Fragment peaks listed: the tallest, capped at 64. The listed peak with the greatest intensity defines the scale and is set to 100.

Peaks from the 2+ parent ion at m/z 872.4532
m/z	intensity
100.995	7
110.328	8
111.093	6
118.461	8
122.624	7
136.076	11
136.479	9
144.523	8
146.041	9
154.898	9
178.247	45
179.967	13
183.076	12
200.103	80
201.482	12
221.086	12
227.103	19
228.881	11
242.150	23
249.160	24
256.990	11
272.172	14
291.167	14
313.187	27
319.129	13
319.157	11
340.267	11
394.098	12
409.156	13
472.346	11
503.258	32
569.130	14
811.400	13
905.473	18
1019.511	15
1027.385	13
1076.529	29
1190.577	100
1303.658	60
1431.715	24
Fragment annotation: {"b(2)-NH3": 183.076, "b(2)": 200.103, "QI internal": 242.150, "y(2)": 272.172, "b(3)": 313.187, "y(5)": 503.258, "y(9)": 905.473, "y(10)": 1019.511, "y(11)": 1076.529, "y(12)": 1190.577, "y(13)": 1303.658, "y(14)": 1431.715}
Assignment: AQIQINGNTSTLGSSPR
How sure: near certain
Other contenders: none
Modifications: none
Formula: C71H122N24O27
Theoretical neutral mass: 1742.8911 Da
Precursor error: +0.4 ppm
Share of listed intensity explained: 55%
Cleavages seen: 9 of 16
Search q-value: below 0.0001
Neutral mass: 1742.892 Da

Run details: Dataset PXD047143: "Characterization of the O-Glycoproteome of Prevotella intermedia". Species sampled: Prevotella intermedia ATCC 25611 = DSM 20706. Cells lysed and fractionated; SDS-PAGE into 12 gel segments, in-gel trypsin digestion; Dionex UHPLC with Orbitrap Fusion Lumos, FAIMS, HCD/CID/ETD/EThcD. Conditions of this sample: strain: ATCC 25611. The peptides result from digestion with trypsin. The spectra were recorded on Orbitrap Fusion Lumos.